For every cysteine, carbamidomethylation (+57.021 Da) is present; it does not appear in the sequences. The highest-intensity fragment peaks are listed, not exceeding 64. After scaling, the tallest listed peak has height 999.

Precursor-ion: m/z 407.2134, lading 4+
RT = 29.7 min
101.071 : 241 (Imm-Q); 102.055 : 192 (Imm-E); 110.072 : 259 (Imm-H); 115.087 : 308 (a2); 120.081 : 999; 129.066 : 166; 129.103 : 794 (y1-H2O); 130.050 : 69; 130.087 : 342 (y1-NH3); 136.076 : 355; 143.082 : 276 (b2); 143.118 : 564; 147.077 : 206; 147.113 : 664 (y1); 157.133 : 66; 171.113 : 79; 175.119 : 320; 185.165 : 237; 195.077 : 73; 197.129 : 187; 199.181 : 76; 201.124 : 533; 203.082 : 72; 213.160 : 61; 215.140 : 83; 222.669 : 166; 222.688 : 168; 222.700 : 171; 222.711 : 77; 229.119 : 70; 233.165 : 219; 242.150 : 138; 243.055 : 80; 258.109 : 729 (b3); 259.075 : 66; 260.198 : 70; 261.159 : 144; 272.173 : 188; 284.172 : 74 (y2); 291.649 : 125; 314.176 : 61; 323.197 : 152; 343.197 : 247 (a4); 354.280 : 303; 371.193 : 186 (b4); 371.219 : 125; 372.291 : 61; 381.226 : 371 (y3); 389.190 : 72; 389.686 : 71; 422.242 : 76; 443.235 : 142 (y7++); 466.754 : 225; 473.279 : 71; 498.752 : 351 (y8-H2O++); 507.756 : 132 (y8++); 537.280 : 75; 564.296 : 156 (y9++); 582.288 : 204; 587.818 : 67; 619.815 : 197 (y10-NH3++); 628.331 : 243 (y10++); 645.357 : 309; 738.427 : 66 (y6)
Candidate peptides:
  AADLQLEM[Oxidation]TQKPHK - 0.99
PTMs: oxidation on M8 | Mass error: +0.1 ppm | Bond coverage: 10 of 13 | Neutral mass: 1624.824 Da

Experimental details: Taxon: Homo sapiens. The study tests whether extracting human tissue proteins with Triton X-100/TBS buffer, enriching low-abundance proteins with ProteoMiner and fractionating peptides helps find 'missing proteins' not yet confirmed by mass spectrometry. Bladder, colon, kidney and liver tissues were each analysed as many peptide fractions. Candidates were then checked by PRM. Sample conditions: material: bladder tissue; method: LC-MS/MS, Q Exactive HF. The peptides come from proteins digested with trypsin. Fragmentation type: HCD.